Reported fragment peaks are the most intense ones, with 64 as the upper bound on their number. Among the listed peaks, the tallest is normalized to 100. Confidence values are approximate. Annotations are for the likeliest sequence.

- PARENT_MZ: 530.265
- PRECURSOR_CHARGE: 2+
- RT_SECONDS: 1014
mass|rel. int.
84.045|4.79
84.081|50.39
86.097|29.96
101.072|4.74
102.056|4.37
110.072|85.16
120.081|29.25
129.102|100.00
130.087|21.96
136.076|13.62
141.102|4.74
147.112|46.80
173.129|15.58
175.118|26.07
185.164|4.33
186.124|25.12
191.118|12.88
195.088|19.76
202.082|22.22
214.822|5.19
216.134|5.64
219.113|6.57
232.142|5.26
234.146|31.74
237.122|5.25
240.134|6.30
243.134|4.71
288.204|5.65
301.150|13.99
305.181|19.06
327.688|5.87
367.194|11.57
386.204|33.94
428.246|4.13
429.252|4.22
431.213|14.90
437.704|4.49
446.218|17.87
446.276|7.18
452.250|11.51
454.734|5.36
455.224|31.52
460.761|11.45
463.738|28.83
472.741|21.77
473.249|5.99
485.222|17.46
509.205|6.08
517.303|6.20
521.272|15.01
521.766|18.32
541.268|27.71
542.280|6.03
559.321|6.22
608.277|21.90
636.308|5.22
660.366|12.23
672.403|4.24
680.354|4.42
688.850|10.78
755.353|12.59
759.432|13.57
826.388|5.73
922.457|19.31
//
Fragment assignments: 147.112 = y1+ +K; 234.146 = y2+ +S; 305.181 = y3+ +A; 452.250 = y4+ +F; 680.354 = y6+ +EV; 922.457 = y9+ +GAN; 195.088 = b2+ +HG; 509.205 = b5+ +ANE; 608.277 = b6+ +V; 755.353 = b7+ +F; 826.388 = b8+ +A; 129.102 = y1-H2O+; 130.087 = y1-NH3+; 216.134 = y2-H2O+; 84.045 = imm E-H2O; 84.081 = imm K-NH3; 102.056 = imm E; 110.072 = imm H; 120.081 = imm F
Proposed sequence: HGANEVFASK [confident]
Molecular formula: C46H70N14O15; Theoretical neutral mass: 1058.5145 Da; Share of listed intensity explained: 47%; From protein: Chromatin-remodeling complex ATPase chain Iswi (A0A7M7T655); Position in protein: 622-631; Taxon: Nasonia vitripennis; Observed mass: 1058.515 Da; Residues the ladder does not order: A3-N4

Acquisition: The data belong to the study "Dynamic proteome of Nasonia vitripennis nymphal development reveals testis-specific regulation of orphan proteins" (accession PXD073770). The sample derives from Nasonia vitripennis. Proteins were digested with trypsin. MS instrument: Q Exactive HF.